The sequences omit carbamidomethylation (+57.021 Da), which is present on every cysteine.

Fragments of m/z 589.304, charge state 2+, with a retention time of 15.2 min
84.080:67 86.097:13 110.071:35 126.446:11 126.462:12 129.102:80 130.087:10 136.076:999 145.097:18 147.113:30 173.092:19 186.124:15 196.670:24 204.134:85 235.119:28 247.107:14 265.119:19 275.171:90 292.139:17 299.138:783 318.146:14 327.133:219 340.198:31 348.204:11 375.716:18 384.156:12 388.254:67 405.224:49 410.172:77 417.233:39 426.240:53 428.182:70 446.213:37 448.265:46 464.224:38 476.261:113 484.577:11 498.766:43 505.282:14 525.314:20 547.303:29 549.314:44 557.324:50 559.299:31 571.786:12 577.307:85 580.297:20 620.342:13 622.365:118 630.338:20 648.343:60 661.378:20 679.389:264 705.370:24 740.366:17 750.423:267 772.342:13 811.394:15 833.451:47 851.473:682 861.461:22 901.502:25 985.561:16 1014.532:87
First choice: YYTAGPHLAGK
Estimated confidence: near certain
Modifications: none; Formula: C55H80N14O15; Monoisotopic mass: 1176.5928 Da; Intensity explained: 86%; Bonds covered: 10 of 10; Protein match: Uncharacterized protein (SMACR_02840, A0A8S8ZV32); Position in protein: 95-105; Neutral mass: 1176.593 Da; Residues the ladder does not order: none
Matched peaks: 147.113 -> y1+, 204.134 -> y2+, 275.171 -> y3+, 388.254 -> y4+, 525.314 -> y5+, 622.365 -> y6+, 679.389 -> y7+, 340.198 -> y7++, 750.423 -> y8+, 375.716 -> y8++, 851.473 -> y9+, 426.240 -> y9++, 1014.532 -> y10+, 327.133 -> b2+, 428.182 -> b3+, 129.102 -> y1-H2O+, 130.087 -> y1-NH3+, 186.124 -> y2-H2O+, 417.233 -> y9-H2O++, 498.766 -> y10-H2O++, 410.172 -> b3-H2O+, 772.342 -> b7-H2O+, 299.138 -> a2+, 580.297 -> parent-H2O++, 145.097 -> int TA-CO, 173.092 -> int TA, 235.119 -> int PH, 247.107 -> int YT-H2O, 265.119 -> int YT, 292.139 -> int GPH, 348.204 -> int PHL, 405.224 -> int GPHL, 476.261 -> int PHLAG, 84.080 -> immonium K-NH3, 86.097 -> immonium L/I, 110.071 -> immonium H, 136.076 -> immonium Y

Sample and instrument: Organism(s): Sordaria macrospora. Cleavage enzyme: trypsin.